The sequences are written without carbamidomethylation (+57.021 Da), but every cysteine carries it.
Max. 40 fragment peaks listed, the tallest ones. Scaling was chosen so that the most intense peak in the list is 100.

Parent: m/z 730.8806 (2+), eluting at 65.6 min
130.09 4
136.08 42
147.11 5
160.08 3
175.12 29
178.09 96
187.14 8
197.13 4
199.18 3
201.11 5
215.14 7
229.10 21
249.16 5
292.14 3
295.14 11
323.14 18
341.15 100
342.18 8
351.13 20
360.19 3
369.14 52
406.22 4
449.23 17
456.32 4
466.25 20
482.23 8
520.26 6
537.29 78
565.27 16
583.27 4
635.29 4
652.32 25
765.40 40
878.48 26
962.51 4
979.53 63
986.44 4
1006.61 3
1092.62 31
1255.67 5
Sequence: [+42.0106]-YYITIIDAPGHR (99%)
Formula: C68H101N17O19; Calculated mass: 1459.7460 Da; Species: Homo sapiens; Observed mass: 1459.747 Da
Identified fragments: 341.15 -> a_2, 178.09 -> a_1, 537.29 -> y_5, 979.53 -> y_9, 369.14 -> b_2, 136.08 -> immonium Y, 765.40 -> y_7, 1092.62 -> y_10, 175.12 -> y_1, 878.48 -> y_8, 652.32 -> y_6, 466.25 -> y_4, 351.13 -> b_2-H2O, 449.23 -> y_4-NH3, 565.27 -> b_4-H2O, 187.14 -> IT-CO internal, 482.23 -> b_3, 215.14 -> IT internal, 520.26 -> y_5-NH3, 1255.67 -> y_11, 635.29 -> y_6-NH3, 962.51 -> y_9-NH3, 197.13 -> IT-H2O internal, 583.27 -> b_4, 292.14 -> PGH internal

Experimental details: The sample material stems from Homo sapiens. Protein digestion was performed with trypsin. Fragmentation by HCD.